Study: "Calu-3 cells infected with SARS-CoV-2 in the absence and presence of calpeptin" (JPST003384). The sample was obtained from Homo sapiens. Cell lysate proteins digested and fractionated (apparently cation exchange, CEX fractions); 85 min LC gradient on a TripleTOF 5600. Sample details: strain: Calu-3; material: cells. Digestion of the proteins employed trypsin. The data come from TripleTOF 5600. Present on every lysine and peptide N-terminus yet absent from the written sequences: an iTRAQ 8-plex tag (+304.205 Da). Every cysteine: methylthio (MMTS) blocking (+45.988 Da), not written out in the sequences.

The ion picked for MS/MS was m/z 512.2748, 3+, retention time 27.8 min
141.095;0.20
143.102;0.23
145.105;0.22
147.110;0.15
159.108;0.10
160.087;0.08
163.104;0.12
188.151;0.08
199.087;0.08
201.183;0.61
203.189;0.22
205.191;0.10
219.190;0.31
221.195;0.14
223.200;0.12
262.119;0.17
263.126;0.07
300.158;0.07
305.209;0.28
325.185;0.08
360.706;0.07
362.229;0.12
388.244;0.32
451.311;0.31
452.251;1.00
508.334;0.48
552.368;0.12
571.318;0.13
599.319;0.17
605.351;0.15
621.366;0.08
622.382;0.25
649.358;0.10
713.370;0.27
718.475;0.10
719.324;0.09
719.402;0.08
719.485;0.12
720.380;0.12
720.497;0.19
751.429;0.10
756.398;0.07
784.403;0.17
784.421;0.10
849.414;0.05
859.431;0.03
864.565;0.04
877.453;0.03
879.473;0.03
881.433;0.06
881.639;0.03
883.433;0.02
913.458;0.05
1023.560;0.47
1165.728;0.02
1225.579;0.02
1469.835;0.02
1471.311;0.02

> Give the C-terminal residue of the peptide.
K, that is, lysine.

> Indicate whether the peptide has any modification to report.
Reportable modification: yes; oxidation on M1.

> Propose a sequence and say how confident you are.
1. M[Oxidation]FNAENGK 0.99

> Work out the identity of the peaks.
451.31 is y1, 508.33 is y2, 622.38 is y3, 751.43 is y4, 452.25 is b1, 599.32 is b2, 713.37 is b3, 784.40 is b4, 605.35 is y3-NH3, 571.32 is a2

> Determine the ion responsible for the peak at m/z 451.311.
Peak at m/z 451.311, assigned y1: the last residue (K), charge 1+.

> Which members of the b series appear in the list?
b1, b2, b3 and b4.

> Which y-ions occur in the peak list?
y1, y2, y3 and y4.

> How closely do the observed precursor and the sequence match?
-2.9 ppm, based on a calculated m/z of 512.2763.